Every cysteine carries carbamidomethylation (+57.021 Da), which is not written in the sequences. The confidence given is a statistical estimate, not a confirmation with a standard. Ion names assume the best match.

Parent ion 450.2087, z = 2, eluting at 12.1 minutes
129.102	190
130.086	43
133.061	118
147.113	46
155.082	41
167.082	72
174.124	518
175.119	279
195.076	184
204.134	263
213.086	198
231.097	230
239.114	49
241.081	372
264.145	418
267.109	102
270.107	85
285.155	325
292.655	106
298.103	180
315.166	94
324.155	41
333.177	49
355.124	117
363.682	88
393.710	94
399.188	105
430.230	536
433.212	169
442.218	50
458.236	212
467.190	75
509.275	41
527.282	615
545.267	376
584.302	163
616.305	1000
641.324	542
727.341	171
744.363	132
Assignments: 147.113 -> y1 +K | 204.134 -> y2 +G | 333.177 -> y3 +E | 430.230 -> y4 +P | 527.282 -> y5 +P | 264.145 -> y5(2+) | 584.302 -> y6 +G | 292.655 -> y6(2+) | 641.324 -> y7 +G | 129.102 -> y1-H2O | 130.086 -> y1-NH3 | 315.166 -> y3-H2O | 509.275 -> y5-H2O | 241.081 -> b2-H2O | 298.103 -> b3-H2O | 355.124 -> b4-H2O | 231.097 -> a2 | 155.082 -> internal-GP | 324.155 -> internal-PPE
Top hit: EEGGPPEGK
ID confidence: 99%
Elemental formula: C37H58N10O16 | Calculated monoisotopic mass: 898.4032 Da | Mass error: -0.4 ppm | Cleavages seen: 7 of 8 | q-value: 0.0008 | Taxon: Bos taurus | Precursor neutral mass: 898.403 Da

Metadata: The sample was prepared from Bos taurus. The sample: material: lens cortex (laser capture microdissected). Enzyme used for proteolysis: trypsin. Instrument and fragmentation method: Q Exactive Plus, HCD.